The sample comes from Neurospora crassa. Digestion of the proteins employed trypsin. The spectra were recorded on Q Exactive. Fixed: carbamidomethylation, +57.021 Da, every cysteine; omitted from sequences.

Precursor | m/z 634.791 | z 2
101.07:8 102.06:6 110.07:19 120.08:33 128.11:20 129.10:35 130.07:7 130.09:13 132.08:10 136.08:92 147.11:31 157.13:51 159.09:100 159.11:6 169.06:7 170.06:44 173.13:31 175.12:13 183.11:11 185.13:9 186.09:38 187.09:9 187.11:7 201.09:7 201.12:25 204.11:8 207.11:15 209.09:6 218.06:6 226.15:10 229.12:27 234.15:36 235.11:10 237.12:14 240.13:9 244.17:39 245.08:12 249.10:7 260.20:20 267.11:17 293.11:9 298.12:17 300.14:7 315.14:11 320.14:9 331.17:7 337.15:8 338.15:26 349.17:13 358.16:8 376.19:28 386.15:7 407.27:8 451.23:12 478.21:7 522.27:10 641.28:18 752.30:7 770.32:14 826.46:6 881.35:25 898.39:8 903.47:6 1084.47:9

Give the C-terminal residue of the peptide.
K (lysine).

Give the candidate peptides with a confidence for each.
AIWQEYEDSK [99%]

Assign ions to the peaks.
159.09 immonium W
136.08 immonium Y
157.13 a2
234.15 y2
129.10 y1-H2O
147.11 y1
881.35 y7-NH3
641.28 y5
770.32 y6
349.17 y3
130.09 y1-NH3
185.13 b2
1084.47 y8
101.07 immonium Q
898.39 y7
331.17 y3-H2O
478.21 y4
102.06 immonium E

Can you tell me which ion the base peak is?
For m/z 159.09, the assignment is immonium W: the immonium ion of tryptophan.